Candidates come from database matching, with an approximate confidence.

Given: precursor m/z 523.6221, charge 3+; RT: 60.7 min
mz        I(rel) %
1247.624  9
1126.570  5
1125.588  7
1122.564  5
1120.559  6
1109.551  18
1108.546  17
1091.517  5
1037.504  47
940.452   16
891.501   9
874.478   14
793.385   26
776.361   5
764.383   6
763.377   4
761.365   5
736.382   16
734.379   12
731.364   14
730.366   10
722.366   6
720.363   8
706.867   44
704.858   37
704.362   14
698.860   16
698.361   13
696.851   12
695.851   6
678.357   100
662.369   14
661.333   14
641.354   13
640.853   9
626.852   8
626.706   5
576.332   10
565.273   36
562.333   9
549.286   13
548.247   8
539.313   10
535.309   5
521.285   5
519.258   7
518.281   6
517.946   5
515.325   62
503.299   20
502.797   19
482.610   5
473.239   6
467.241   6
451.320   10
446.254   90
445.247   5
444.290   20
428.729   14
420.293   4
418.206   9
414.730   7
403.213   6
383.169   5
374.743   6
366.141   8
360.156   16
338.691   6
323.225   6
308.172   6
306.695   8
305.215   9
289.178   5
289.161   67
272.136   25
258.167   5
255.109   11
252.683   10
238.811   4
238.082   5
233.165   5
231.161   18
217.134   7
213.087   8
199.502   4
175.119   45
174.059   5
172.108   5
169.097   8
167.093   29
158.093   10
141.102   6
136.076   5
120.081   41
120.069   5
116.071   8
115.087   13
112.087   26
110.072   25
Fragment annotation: 175.119 is y1 +R; 289.161 is y2 +N; 418.206 is y3 +E; 565.273 is y4 +F; 678.357 is y5 +L; 793.385 is y6 +D; 940.452 is y7 +F; 1037.504 is y8 +P; 519.258 is y8^2; 1108.546 is y9 +A; 231.161 is b1^2 +[TMTpro]-R; 891.501 is b5; 446.254 is b5^2; 502.797 is b6^2 +L; 576.332 is b7^2 +F; 640.853 is b8^2 +E; 158.093 is y1-NH3; 272.136 is y2-NH3; 548.247 is y4-NH3; 661.333 is y5-NH3; 776.361 is y6-NH3; 1091.517 is y9-NH3; 515.325 is b2-NH3; 258.167 is b2-NH3^2; 306.695 is b3-NH3^2; 874.478 is b5-NH3; 517.946 is parent-NH3^3; 141.102 is int(AP-CO); 169.097 is int(AP); 360.156 is int(PFD); 473.239 is int(PFDL); 112.087 is imm(R-NH3); 120.081 is imm(F); 305.215 is whole tag; 503.299 is b6^2 iso1; 518.281 is parent-NH3^3 iso1; 641.354 is b8^2 iso1; 1109.551 is y9 iso1
Putative IDs: {"[TMTpro]-RAPFDLFENR": "99%"}
Formula: C65[13C]7H110N18[15N]2O19 | Monoisotopic mass: 1567.8432 Da | Error: +0.8 ppm | Cleavages seen: 9 of 9 | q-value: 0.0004 | Organism: Homo sapiens | Stretches of unproven order: none

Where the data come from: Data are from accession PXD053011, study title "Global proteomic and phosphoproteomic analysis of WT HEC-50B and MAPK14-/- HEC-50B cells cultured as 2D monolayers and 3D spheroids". Sample from Homo sapiens. Recorded for this sample: strain: HEC-50B; material: cells; time: 12 days culture; extract: phosphopeptides (Fe-NTA enrichment); mixed conditions: wild type and MAPK14 knockout, 2D monolayer and 3D spheroid; fraction: 2. Digestion was done with trypsin. Tandem mass spectra were obtained on Orbitrap Exploris 480 by means of HCD fragmentation.